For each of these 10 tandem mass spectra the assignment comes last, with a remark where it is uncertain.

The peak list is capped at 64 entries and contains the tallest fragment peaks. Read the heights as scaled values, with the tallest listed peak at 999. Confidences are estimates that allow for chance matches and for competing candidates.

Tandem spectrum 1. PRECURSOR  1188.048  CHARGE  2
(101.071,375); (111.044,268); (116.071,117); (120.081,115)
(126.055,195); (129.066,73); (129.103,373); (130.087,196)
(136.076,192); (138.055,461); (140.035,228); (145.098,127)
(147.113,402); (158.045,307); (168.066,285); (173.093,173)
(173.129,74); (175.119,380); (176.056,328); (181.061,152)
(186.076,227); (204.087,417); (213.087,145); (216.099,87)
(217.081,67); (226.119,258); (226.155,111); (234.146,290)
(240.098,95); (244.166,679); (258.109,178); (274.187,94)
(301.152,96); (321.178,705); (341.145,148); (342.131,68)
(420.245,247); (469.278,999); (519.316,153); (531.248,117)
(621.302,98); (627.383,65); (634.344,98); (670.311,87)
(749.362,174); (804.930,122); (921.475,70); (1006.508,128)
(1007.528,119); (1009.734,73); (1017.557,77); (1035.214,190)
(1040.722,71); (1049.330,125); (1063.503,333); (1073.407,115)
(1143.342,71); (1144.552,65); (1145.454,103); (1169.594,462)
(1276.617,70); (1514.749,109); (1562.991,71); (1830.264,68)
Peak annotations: 147.113: y1 +K, 234.146: y2 +S, 321.178: y3 +S, 420.245: y4 +V, 519.316: y5 +V, 634.344: y6 +D, 749.362: y7 +D, 173.093: b2 +TA, 301.152: b3 +Q, 531.248: b5 +ET, 129.103: y1-18, 130.087: y1-17, 145.098: a2, 101.071: imm Q
Sequence: TAQETSTMTM(+15.99)NVSQVDDVVSSK at M+1
Reliability: medium
Other contenders: TAQETSTM(+15.99)TMNVSQVDDVVSSK at M+1 - very low
These differ only in where the modification sits.

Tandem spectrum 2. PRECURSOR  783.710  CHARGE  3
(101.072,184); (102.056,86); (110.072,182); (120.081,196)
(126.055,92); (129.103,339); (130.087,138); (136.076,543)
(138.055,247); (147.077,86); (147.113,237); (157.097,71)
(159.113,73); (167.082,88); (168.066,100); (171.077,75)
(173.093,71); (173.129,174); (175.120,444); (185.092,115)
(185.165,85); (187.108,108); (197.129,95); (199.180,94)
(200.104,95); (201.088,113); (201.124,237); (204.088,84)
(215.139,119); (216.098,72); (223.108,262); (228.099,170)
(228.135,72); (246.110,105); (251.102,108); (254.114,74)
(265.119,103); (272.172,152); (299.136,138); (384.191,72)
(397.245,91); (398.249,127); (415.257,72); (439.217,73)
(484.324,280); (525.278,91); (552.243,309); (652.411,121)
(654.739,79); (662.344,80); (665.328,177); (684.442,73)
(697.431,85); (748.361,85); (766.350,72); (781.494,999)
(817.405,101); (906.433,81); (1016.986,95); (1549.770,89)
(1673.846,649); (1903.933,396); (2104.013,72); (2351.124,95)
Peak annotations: 175.120: y1 +R, 484.324: y4 +PLV, 684.442: y6 +SL, 781.494: y7 +P, 1673.846: y15, 1903.933: y17 +TE, 1016.986: y18(2+) +E, 2104.013: y19 +A, 246.110: b3 +SGT, 228.099: b3-18, 299.136: b4-18, 101.072: imm Q, 102.056: imm E
Sequence: SGTAETEPVEQDSSQPSLPLVR, carrying a sodium ion in place of a proton (+21.982 Da) at an undetermined site
Reliability: low

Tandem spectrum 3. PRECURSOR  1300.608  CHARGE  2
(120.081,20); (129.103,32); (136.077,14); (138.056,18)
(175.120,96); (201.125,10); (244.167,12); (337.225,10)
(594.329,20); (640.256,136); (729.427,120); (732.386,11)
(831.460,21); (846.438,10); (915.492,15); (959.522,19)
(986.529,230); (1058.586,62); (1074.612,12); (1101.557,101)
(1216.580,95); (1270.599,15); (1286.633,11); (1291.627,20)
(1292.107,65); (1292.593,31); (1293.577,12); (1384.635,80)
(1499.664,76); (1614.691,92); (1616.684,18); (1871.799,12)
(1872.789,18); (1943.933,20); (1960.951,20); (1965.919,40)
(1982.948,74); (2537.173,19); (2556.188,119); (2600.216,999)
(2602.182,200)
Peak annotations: 175.120: y1 +R, 729.427: y7, 915.492: y9 +GE, 986.529: y10 +A, 1101.557: y11 +D, 1216.580: y12 +D, 1960.951: y19, 640.256: b7, 1384.635: b14, 1499.664: b15 +D, 1614.691: b16 +D, 1871.799: b19 +AGE, 1943.933: y19-17, 1292.107: parent-17(2+), 2600.216: parent, 120.081: imm F, 1872.789: b19 M+1
Sequence: TGGTVSDQALLFGDDDAGEGPSSLIR, carrying a sodium ion in place of a proton (+21.982 Da) at an undetermined site
Reliability: low

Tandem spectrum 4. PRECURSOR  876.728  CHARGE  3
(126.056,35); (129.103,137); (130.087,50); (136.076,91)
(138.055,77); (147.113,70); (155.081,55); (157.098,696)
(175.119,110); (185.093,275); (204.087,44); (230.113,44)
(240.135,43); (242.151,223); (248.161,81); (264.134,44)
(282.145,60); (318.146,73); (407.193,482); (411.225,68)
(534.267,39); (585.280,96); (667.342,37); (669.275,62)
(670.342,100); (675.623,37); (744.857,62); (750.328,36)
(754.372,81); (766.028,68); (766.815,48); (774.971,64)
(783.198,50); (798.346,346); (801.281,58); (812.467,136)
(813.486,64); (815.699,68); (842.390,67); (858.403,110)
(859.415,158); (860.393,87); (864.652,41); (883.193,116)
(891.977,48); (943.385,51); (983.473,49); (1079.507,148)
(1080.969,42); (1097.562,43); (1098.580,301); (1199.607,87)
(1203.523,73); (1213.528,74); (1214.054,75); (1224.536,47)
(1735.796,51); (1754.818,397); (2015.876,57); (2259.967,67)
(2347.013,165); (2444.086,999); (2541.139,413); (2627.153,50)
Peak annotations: 147.113: y1 +K, 248.161: y2 +T, 411.225: y3 +Y, 667.342: y7, 754.372: y8 +S, 983.473: y11 +SAA, 2347.013: y24, 2444.086: y25 +P, 2541.139: y26 +P, 185.093: b2 +SP, 282.145: b3 +P, 129.103: y1-18, 130.087: y1-17, 1213.528: y25-18(2+), 264.134: b3-18, 750.328: b15-17(2+), 157.098: a2, 230.113: internal SAA, 407.193: internal AAYT, 136.076: imm Y
Sequence: SPPSTGSTYGSSQKEESAASGGAAYTK + a sodium ion in place of a proton (+21.982 Da) (site open)
Reliability: low

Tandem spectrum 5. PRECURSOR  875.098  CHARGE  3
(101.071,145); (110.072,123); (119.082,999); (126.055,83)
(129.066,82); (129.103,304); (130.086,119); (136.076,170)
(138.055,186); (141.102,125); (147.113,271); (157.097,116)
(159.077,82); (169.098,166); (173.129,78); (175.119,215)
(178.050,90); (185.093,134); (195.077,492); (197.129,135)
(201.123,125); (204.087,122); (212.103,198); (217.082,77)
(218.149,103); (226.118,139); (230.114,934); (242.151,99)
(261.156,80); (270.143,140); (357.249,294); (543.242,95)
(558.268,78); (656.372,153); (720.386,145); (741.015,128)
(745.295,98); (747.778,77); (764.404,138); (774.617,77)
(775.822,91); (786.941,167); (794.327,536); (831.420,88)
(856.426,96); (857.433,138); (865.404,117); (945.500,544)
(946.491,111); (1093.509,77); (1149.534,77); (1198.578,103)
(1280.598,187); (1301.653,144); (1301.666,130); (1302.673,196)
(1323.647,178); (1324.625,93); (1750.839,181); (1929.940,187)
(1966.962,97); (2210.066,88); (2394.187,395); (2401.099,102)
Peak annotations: 147.113: y1 +K, 218.149: y2 +A, 720.386: y7, 945.500: y9 +PQ, 1301.666: y13, 1966.962: y20, 2210.066: y23 +SGV, 2394.187: y25 +PS, 230.114: b2 +TQ, 794.327: b8, 129.103: y1-18, 130.086: y1-17, 201.123: y2-17, 831.420: y8-17, 212.103: b2-18, 270.143: internal PAT, 101.071: imm Q, 1302.673: y13 M+1
Sequence: TQPSSGVDSAVGTLPATSPQSTSVQAK + a sodium ion in place of a proton (+21.982 Da) (site open)
Reliability: low

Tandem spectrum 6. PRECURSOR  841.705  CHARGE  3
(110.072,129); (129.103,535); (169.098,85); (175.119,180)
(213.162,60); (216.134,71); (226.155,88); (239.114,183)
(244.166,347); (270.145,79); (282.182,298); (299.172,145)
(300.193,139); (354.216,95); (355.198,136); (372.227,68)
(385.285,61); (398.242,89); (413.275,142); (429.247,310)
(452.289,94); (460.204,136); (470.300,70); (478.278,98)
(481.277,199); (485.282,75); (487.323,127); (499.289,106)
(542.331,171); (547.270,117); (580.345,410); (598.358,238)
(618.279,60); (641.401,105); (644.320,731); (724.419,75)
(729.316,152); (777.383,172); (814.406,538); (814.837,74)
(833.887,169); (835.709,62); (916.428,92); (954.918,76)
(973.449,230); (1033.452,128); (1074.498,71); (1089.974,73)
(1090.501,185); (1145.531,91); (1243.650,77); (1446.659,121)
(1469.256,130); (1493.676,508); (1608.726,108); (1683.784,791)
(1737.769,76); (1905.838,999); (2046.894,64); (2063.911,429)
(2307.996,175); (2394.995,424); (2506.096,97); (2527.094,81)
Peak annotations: 175.119: y1 +R, 547.270: y5, 644.320: y6 +P, 916.428: y9 +GSQ, 973.449: y10 +G, 1074.498: y11 +T, 1145.531: y12 +A, 1608.726: y17, 1737.769: y18 +E, 1905.838: y20 +PA, 2063.911: y22 +GT, 1089.974: y23(2+) +D, 2307.996: y24 +E, 2394.995: y25 +S, 216.134: b2 +KS, 460.204: b4 +ED, 618.279: b6 +GT, 2046.894: y22-17, 835.709: parent-18(3+), 270.145: internal TPA
Sequence: KSEDGTPAEDGTPAATGGSQPPSMGR and a sodium ion in place of a proton (+21.982 Da), position not fixed by the fragments
Reliability: fairly high

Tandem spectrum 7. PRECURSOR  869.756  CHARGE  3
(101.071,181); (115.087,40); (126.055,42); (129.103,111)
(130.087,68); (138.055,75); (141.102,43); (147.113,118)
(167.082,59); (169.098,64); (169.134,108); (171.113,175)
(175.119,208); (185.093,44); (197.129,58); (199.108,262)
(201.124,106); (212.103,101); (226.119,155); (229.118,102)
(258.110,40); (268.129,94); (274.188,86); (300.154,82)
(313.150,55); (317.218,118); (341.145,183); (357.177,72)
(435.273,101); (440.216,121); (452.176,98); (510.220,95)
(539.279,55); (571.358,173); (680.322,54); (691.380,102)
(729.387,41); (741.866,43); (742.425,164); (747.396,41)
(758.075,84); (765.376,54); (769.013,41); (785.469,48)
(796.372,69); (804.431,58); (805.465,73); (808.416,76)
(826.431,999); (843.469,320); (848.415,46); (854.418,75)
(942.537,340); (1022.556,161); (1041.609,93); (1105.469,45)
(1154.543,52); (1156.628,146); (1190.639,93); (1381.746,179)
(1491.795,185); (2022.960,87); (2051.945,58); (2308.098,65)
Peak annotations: 147.113: y1 +K, 317.218: y3 +GI, 729.387: y7, 826.431: y8 +P, 1022.556: y10 +PV, 1190.639: y12 +PA, 2022.960: y20, 2308.098: y23 +PST, 1154.543: y23(2+), 199.108: b2 +TP, 300.154: b3 +T, 1105.469: b11, 129.103: y1-18, 130.087: y1-17, 808.416: y8-18, 171.113: a2, 313.150: internal PNT, 440.216: internal PSTPG, 510.220: internal PPAED, 101.071: imm Q
Sequence: TPTPSTPGDTQPNTPAPVPPAEDGIK with a sodium ion in place of a proton (+21.982 Da) (unlocalised)
Reliability: low

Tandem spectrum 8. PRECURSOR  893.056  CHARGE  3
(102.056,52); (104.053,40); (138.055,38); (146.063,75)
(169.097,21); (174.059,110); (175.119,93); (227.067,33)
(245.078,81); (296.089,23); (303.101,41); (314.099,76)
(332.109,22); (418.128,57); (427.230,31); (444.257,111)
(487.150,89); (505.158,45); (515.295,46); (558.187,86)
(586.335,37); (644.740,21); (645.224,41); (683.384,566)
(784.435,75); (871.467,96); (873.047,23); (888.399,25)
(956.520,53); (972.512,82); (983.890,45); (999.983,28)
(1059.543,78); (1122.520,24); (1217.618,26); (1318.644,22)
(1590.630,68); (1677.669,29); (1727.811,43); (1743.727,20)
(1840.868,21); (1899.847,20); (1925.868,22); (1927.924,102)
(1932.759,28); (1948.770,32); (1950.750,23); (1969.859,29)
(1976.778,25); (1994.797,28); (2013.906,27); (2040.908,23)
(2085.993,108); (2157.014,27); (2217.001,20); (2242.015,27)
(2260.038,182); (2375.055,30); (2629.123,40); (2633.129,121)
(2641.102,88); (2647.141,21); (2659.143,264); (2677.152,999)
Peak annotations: 175.119: y1 +R, 444.257: y4 +PTA, 515.295: y5 +A, 586.335: y6 +A, 683.384: y7 +P, 784.435: y8 +T, 871.467: y9 +S, 972.512: y10 +T, 1059.543: y11 +S, 1217.618: y13 +GT, 1994.797: b21, 427.230: y4-17, 1976.778: b21-18, 314.099: internal EDS-18, 332.109: internal EDS, 102.056: imm E, 104.053: imm M
Sequence: MEDSASAS(+79.97)LSSAAATGTSTSTPAAPTAR
Reliability: very low
Other contenders: MEDS(+79.97)ASASLSSAAATGTSTSTPAAPTAR - very low; MEDSAS(+79.97)ASLSSAAATGTSTSTPAAPTAR - very low; MEDSASASLS(+79.97)SAAATGTSTSTPAAPTAR - very low
These differ only in where the modification sits.

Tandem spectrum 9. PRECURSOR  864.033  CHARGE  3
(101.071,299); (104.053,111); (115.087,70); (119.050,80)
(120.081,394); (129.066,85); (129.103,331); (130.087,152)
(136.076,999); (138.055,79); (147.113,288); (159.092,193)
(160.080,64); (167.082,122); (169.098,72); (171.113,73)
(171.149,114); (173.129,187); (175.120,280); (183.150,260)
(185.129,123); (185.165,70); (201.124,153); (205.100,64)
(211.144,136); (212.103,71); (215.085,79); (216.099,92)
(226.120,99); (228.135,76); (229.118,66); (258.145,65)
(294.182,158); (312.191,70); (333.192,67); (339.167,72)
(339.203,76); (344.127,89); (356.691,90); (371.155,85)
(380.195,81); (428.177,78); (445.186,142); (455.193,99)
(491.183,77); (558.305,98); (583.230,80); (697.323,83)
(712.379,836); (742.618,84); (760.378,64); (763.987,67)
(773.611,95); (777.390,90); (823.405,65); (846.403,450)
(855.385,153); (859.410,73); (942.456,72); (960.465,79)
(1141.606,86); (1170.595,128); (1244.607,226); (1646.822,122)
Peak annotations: 147.113: y1 +K, 333.192: y2 +W, 558.305: y4 +PQ, 712.379: y6 +PG, 356.691: y6(2+), 859.410: y7 +M(+15.99), 960.465: y8 +T, 1170.595: y10 +PL, 491.183: b4, 129.103: y1-18, 130.087: y1-17, 942.456: y8-18, 215.085: b2-18, 344.127: b3-18, 205.100: a2, 183.150: internal PL-28, 211.144: internal PL, 226.120: internal PQ, 294.182: internal PLT-18, 312.191: internal PLT, 380.195: internal PGPQ, 101.071: imm Q, 104.053: imm M, 120.081: imm F, 136.076: imm Y, 159.092: imm W
Sequence: MTEEFDEDSGDYPLTM(+15.99)PGPQWK at M+1
Reliability: fairly high

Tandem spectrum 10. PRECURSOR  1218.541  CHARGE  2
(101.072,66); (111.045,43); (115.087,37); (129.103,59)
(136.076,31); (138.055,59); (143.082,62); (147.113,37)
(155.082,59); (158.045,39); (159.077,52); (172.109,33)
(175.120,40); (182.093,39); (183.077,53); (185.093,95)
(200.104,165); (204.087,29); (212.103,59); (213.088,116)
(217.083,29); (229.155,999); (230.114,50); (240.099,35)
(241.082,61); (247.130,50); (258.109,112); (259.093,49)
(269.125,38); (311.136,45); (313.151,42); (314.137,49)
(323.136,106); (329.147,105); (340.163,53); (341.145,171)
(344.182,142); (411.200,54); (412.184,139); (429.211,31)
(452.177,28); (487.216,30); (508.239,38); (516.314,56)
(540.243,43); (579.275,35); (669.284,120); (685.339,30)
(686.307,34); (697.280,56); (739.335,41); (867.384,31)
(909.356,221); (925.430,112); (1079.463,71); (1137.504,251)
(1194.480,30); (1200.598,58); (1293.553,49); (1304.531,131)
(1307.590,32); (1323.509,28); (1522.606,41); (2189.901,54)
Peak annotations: 229.155: y2 +PL, 508.239: y5 +AAD(+21.98), 579.275: y6 +A, 925.430: y10, 1137.504: y12 +PD, 200.104: b2 +QA, 429.211: b5 +SAA, 686.307: b7 +QE, 182.093: b2-18, 183.077: b2-17, 269.125: b3-18, 340.163: b4-18, 341.145: b4-17, 411.200: b5-18, 412.184: b5-17, 540.243: b6-17, 669.284: b7-17, 739.335: b8-18, 101.072: a1, 172.109: a2, 115.087: internal AA-28, 143.082: internal AA, 159.077: internal AS, 185.093: internal PD-28, 212.103: internal ASA-18, 213.088: internal PD, 217.083: internal DT, 230.114: internal ASA, 240.099: internal QE-18, 258.109: internal QE, 311.136: internal AQE-18, 314.137: internal PDT, 329.147: internal AQE
Sequence: QASAAQEAQEDGLPDTSSAAAADPL plus a sodium ion in place of a proton (+21.982 Da), site not determined
Reliability: low

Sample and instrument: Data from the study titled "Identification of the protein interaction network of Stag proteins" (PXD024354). This one is from Homo sapiens. The study maps chromatin-bound STAG1 (SA1) interaction partners in HCT116 cells with and without acute auxin-induced RAD21 (cohesin) degradation. SA1 immunoprecipitations from untreated, auxin-treated, control siRNA and SA1 siRNA cells, plus IgG mock pulldowns, were compared by label-free quantification in three biological replicates. Protease used: trypsin. Instrument = Q Exactive. Fragment m/z values are singly charged equivalents where a charge could be assigned, and as recorded otherwise.